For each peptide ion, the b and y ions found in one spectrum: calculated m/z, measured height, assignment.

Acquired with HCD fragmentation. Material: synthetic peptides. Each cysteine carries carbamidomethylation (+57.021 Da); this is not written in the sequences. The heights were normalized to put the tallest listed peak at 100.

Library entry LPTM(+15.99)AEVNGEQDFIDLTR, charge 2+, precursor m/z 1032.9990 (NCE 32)
175.119	18	y(1)
211.144	17	b(2)
276.167	14	y(2)
312.192	14	b(3)
389.251	54	y(3)
459.227	15	b(4)
504.278	29	y(4)
530.264	14	b(5)
617.362	12	y(5)
659.307	23	b(6)
758.375	10	b(7)
764.430	40	y(6)
872.418	6	b(8)
879.457	21	y(7)
976.457	16	y(17)^2+
1007.516	21	y(8)
1136.558	14	y(9)
1193.580	69	y(10)
1307.623	100	y(11)
1406.691	58	y(12)
1535.734	31	y(13)
1606.771	33	y(14)
1753.806	5	y(15)
1854.854	7	y(16)

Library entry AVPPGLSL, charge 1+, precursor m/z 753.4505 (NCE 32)
219.134	5	y(2)
268.166	37	b(3)
332.218	2	y(3)
365.218	2	b(4)
389.239	2	y(4)
422.240	3	b(5)
486.292	100	y(5)
535.324	7	b(6)
622.356	2	b(7)

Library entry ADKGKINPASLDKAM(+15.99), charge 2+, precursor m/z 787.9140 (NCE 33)
166.053	27	y(1)
187.071	8	b(2)
237.090	52	y(2)
315.166	25	b(3)
365.185	65	y(3)
372.188	35	b(4)
424.713	8	y(8)^2+
480.212	43	y(4)
500.283	62	b(5)
593.296	18	y(5)
605.825	15	b(12)^2+
613.367	67	b(6)
630.834	15	y(12)^2+
669.872	27	b(13)^2+
680.328	32	y(6)
694.882	35	y(13)^2+
705.391	48	b(14)^2+
727.410	73	b(7)
751.365	8	y(7)
848.418	100	y(8)
895.500	18	b(9)
962.461	50	y(9)
982.532	18	b(10)
1075.545	27	y(10)
1095.616	27	b(11)
1210.643	35	b(12)
1260.662	12	y(12)

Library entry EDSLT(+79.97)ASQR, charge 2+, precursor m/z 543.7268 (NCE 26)
175.119	17	y(1)
245.077	29	b(2)
303.178	16	y(2)
332.109	23	b(3)
378.176	9	y(6)^2+
390.210	100	y(3)
421.692	20	y(7)^2+
445.193	3	b(4)
461.247	71	y(4)
479.206	5	y(8)^2+
642.261	54	y(5)
755.345	13	y(6)
842.377	37	y(7)
957.404	5	y(8)

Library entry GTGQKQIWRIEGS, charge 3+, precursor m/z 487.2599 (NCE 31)
106.050	46	y(1)
159.076	44	b(2)
163.071	35	y(2)
216.098	2	b(3)
292.114	3	y(3)
300.659	5	b(6)^2+
344.156	7	b(4)
374.193	2	y(6)^2+
405.198	3	y(4)
430.735	5	y(7)^2+
450.240	2	b(8)^2+
472.251	10	b(5)
528.291	23	b(9)^2+
558.812	23	y(9)^2+
561.299	45	y(5)
584.833	10	b(10)^2+
600.310	40	b(6)
622.841	4	y(10)^2+
649.354	29	b(11)^2+
651.352	68	y(11)^2+
677.865	18	b(12)^2+
713.394	11	b(7)
747.378	100	y(6)
860.462	33	y(7)
988.521	18	y(8)
1116.616	6	y(9)

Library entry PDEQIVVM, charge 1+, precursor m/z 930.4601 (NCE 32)
213.087	18	b(2)
249.127	2	y(2)
342.130	33	b(3)
470.188	100	b(4)
583.272	56	b(5)
682.341	23	b(6)
781.409	3	b(7)

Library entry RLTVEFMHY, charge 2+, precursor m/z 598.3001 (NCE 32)
182.081	8	y(1)
319.140	39	y(2)
373.713	2	b(6)^2+
450.181	4	y(3)
470.309	3	b(4)
507.763	17	b(8)^2+
597.249	2	y(4)
599.351	27	b(5)
746.420	37	b(6)
877.460	100	b(7)
1014.519	3	b(8)

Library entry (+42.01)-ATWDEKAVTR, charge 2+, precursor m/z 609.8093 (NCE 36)
175.119	28	y(1)
215.103	11	b(2)
276.167	13	y(2)
287.687	2	y(5)^2+
352.208	5	y(6)^2+
375.235	15	y(3)
401.182	3	b(3)
409.722	11	y(7)^2+
446.272	42	y(4)
502.762	25	y(8)^2+
553.285	20	y(9)^2+
574.367	40	y(5)
703.410	51	y(6)
818.437	100	y(7)
844.384	3	b(7)
1004.516	35	y(8)
1105.564	5	y(9)

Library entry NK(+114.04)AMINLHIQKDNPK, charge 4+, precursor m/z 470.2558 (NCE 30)
147.113	19	y(1)
244.166	21	y(2)
357.188	29	b(2)
358.208	9	y(3)
365.198	6	y(6)^2+
428.225	32	b(3)
473.235	9	y(4)
484.266	7	y(12)^3+
490.270	43	y(8)^2+
546.812	21	y(9)^2+
559.266	18	b(4)
588.658	10	y(14)^3+
601.330	11	y(5)
603.833	76	y(10)^2+
660.375	100	y(11)^2+
725.895	38	y(12)^2+
729.389	19	y(6)
761.414	23	y(13)^2+
842.473	24	y(7)
979.532	13	y(8)

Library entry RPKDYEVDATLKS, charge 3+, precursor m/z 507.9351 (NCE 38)
106.050	19	y(1)
224.642	3	y(4)^2+
234.145	100	y(2)
249.145	17	b(4)^2+
254.161	45	b(2)
317.674	1	y(6)^2+
330.677	20	b(5)^2+
347.229	22	y(3)
367.208	2	y(7)^2+
382.256	23	b(3)
395.198	32	b(6)^2+
431.729	5	y(8)^2+
444.732	21	b(7)^2+
448.277	18	y(4)
497.283	91	b(4)
502.246	39	b(8)^2+
519.314	20	y(5)
537.764	12	b(9)^2+
570.775	3	y(10)^2+
588.288	4	b(10)^2+
634.341	34	y(6)
644.830	5	b(11)^2+
660.346	23	b(5)
683.348	2	y(12)^2+
733.409	14	y(7)
789.389	70	b(6)
862.452	4	y(8)
888.457	10	b(7)
1003.484	20	b(8)
1074.521	9	b(9)
1140.542	3	y(10)
1175.569	10	b(10)